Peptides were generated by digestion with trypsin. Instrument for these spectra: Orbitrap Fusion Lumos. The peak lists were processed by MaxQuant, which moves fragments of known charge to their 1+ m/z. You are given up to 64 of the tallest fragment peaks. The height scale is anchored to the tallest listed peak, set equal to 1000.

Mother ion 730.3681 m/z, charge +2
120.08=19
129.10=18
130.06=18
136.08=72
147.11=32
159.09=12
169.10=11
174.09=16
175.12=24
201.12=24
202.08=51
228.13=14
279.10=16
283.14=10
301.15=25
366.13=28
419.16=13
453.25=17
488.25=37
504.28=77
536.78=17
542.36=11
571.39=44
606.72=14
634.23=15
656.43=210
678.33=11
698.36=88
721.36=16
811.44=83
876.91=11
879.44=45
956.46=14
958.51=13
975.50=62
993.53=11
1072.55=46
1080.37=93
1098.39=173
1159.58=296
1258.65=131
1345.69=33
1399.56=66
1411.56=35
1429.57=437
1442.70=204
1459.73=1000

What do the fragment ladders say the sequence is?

The precursor ion (m/z 730.3681, charge 2+) has a neutral mass of 1458.722 Da.

y-ion series, C-terminus onward, starting at 19.018 (water plus a proton):
y1 175.12: +156.10 = R
y? 504.28: +329.16 = residues left unassigned
y? 698.36: +194.08 = H(+57.02)
y? 811.44: +113.08 = L/I
y? 958.51: +147.07 = F
y? 1072.55: +114.04 = N
y? 1159.58: +87.03 = S
y? 1258.65: +99.07 = V
y? 1345.69: +87.04 = S
Last y ion to MH+: 114.04 = N

b ions in order from the N-terminus, measured from a proton (1.007):
b2 202.08: +201.07 = tentatively N + S, order unknown
b3 301.15: +99.07 = V
b? 956.46: +655.31 = residues left unassigned

Putting the steps together: NSVSNFLH(cam)[gap 329.16]R. This is not a full sequence. L stands for leucine or isoleucine, which have the same mass.

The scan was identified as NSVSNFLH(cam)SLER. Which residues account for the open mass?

329.16 Da is SLE, whose residues add up to 329.159.
Its calculated mass is 1458.722 Da, and the precursor gives 1458.722.

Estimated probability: 90%
Annotated peaks: 1459.73: p, 1159.58: y9, 1258.65: y10, 698.36: y5, 811.44: y6, 504.28: y4, 202.08: b2, 1072.55: y8, 1345.69: y11, 301.15: b3, 175.12: y1, 120.08: Imm-F, 536.78: y8 2+, 174.09: a2, 721.36: p-H2O 2+, 956.46: b8, 958.51: y7, 283.14: b3-H2O